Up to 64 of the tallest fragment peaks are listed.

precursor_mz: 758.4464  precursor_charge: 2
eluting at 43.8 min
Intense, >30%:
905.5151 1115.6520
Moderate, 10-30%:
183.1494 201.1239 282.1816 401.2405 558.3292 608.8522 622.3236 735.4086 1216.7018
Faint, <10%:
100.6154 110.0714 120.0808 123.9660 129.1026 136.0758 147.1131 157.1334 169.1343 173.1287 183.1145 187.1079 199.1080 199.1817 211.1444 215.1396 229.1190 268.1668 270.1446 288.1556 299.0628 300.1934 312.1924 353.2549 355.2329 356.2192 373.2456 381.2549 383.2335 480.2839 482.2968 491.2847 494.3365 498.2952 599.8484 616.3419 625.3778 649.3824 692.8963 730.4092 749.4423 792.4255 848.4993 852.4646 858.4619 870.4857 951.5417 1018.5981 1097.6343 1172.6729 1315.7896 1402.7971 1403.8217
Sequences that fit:
1) ISVTPIGLIMGSTVK - very high
Modified residues: none
Molecular formula: C68H122N16O20S
Intensity explained: 87%
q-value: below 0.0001
Protein: UPF0210 protein MMP1427 (MMP1427, Q6LXC5)
Taxon: Methanococcus maripaludis
Precursor neutral mass: 1514.878 Da
Order taken from the database: G11-V14
Assigned peaks: y1-H2O at 129.10; y1 at 147.11; a2 at 173.13; b2-H2O at 183.11; PI-CO internal at 183.15; SV internal at 187.11; TP internal at 199.11; b2 at 201.12; PI internal at 211.14; PIG internal at 268.17; SVT-H2O internal at 270.14; b3-H2O at 282.18; SVT internal at 288.16; b3 at 300.19; TPI internal at 312.19; a4 at 373.25; b4-H2O at 383.23; b4 at 401.24; b5-H2O at 480.28; y5 at 491.28; PIGLI internal at 494.34; b5 at 498.30; y11^2+ at 558.33; y12-H2O^2+ at 599.85; y12^2+ at 608.85; y6 at 622.32; PIGLIM internal at 625.38; y13-H2O^2+ at 649.38; y14-H2O^2+ at 692.90; y7 at 735.41; prec-H2O^2+ at 749.44; y8 at 848.50; y9 at 905.52; y10 at 1018.60; y11-H2O at 1097.63; y11 at 1115.65; y12 at 1216.70; y14 at 1402.80

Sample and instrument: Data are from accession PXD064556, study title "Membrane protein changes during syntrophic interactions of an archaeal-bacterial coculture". Organisms in this study: Nitratidesulfovibrio vulgaris str. Hildenborough and Methanococcus maripaludis S2. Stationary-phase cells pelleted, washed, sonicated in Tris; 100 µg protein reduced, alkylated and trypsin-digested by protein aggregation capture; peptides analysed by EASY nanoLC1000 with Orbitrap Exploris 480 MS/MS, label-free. Conditions of this sample: treatment: monoculture; material: whole cells; medium: CCMA medium, anaerobic, 37 °C; time: stationary phase. Digested with trypsin. Instrument used: Orbitrap Exploris 480. Fragmentation used: HCD.